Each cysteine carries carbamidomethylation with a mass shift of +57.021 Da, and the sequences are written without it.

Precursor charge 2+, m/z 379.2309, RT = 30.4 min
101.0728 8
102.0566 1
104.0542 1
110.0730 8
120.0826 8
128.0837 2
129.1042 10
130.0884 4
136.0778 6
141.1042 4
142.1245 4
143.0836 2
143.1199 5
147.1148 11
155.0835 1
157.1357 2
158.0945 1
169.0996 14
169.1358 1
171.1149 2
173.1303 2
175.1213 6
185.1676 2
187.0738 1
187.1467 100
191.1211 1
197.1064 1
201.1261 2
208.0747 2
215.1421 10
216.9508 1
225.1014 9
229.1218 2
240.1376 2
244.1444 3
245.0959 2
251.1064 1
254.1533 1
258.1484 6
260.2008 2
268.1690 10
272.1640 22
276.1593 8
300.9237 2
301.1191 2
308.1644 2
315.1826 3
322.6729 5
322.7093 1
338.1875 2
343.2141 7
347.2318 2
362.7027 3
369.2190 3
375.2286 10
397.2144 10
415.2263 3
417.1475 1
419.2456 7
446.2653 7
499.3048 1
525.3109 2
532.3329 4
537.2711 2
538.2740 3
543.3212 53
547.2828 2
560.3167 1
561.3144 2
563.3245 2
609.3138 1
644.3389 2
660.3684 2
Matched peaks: y1+ = 147.1148, y2+ = 276.1593, y3+ = 375.2286, y4+ = 446.2653, y5+ = 543.3212, y5++ = 272.1640, b2+ = 215.1421, y1-H2O+ = 129.1042, y1-NH3+ = 130.0884, y2-H2O+ = 258.1484, y5-H2O+ = 525.3109, a2+ = 187.1467, int(PA-CO) = 141.1042, int(AV-CO) = 143.1199, int(PA) = 169.0996, int(AV) = 171.1149, int(VE-CO) = 201.1261, int(VE) = 229.1218, int(PAV) = 268.1690, int(PAVE) = 397.2144, imm(E) = 102.0566
Matches:
* TIPAVEK 98%
Chemical formula: C34H60N8O11
Theoretical neutral mass: 756.4382 Da
Precursor mass error: +12.0 ppm
Share of listed intensity explained: 67%
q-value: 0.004
From protein: ABC transporter substrate-binding protein (RAK27_10625, A0AAW9JRJ4)
Location: 277-283
Organism: Carnobacterium maltaromaticum
Observed mass: 756.447 Da
Stretches of unproven order: T1-I2

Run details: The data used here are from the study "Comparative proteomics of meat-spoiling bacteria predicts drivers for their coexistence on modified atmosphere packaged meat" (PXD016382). Experimental condition: material: bacterial cells; medium: meat simulation medium; time: exponential growth phase. Protease for the digest: trypsin. The measurements used Q Exactive HF-X as the mass spectrometer and HCD for fragmentation.